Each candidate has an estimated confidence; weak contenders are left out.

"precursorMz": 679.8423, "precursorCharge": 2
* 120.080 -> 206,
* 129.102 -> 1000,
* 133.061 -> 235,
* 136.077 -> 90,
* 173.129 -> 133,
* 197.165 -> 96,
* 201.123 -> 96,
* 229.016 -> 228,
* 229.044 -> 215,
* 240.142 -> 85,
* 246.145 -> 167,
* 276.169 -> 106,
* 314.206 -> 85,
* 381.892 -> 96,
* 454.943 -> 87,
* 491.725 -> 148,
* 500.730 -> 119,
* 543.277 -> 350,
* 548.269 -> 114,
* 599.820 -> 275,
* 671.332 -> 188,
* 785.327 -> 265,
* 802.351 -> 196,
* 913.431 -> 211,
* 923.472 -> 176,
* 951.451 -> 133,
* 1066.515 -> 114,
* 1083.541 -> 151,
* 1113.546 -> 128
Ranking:
* KFC[+57.0215]YADKSLLN - 99%
PTMs: carbamidomethylation on C3; Calculated monoisotopic mass: 1357.6700 Da; Share of listed intensity explained: 41%; Cleavages seen: 7 of 10; Protein match: Delta-1-pyrroline-5-carboxylate dehydrogenase, mitochondrial (ALDH4A1, P30038); Location: 93-103
Peak labels: 133.061: y1 +N, 246.145: y2 +L, 923.472: y8, 276.169: b2 +KF, 785.327: b6, 913.431: b7 +K, 500.730: b8++ +S, 1113.546: b9 +L, 491.725: b8-H2O++, 548.269: b9-H2O++, 671.332: p-NH3++, 314.206: internal SLL, 120.080: immonium F, 136.077: immonium Y

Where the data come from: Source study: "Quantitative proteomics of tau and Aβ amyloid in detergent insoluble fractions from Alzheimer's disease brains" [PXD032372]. Organism(s): Homo sapiens. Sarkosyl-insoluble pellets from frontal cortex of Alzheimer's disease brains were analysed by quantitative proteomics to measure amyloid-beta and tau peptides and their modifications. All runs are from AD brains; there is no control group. Sample conditions: material: frontal cortex; clinical group: Alzheimer's disease. For digestion, Lys-N was used. Measured on Orbitrap Eclipse (HCD).